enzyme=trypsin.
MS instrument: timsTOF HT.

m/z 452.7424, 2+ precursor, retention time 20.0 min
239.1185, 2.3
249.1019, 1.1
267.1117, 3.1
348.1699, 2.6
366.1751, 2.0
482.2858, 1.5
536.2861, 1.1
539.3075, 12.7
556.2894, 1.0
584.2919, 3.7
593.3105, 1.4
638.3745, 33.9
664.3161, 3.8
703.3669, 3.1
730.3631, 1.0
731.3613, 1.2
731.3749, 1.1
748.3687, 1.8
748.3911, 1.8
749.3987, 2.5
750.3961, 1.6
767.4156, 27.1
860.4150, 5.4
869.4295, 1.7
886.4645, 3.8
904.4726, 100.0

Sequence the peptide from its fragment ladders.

The precursor ion (m/z 452.7424, charge 2+) has a neutral mass of 903.470 Da.

y ladder, starting at 19.018 for water plus a proton, read from the C-terminus:
y(n) 482.2858: +463.2680 = an unread stretch
y(n) 539.3075: +57.0217 = G
y(n) 638.3745: +99.0670 = V
y(n) 767.4156: +129.0411 = E
Last y ion to whole peptide (MH+): 137.06 = H

b series, read from the N-terminus, beginning at a proton (1.007):
b2 267.1117: +266.1044 = a gap, perhaps E + H
b3 366.1751: +99.0634 = V
b5 536.2861: +170.1110 = a gap, perhaps A + V, or G + L/I
b6 593.3105: +57.0244 = G
b7 730.3631: +137.0526 = H
Whole peptide (MH+, less water) minus the last b ion: 156.10 = R

b 536.2861 plus y 482.2858 differs from the neutral mass plus two protons by 113.09 = L/I

The matched peptide reads HEVGIGHR and has a calculated mass of 903.467 Da. These steps cannot tell L from I.

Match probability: 99%
Peak annotations:
ion	m/z
a2	239.1185
b2-H2O	249.1019
b2	267.1117
b3-H2O	348.1699
b3	366.1751
y4	482.2858
b5	536.2861
y5	539.3075
b6	593.3105
y6	638.3745
b7	730.3631
y7-H2O	749.3987
y7-NH3	750.3961
y7	767.4156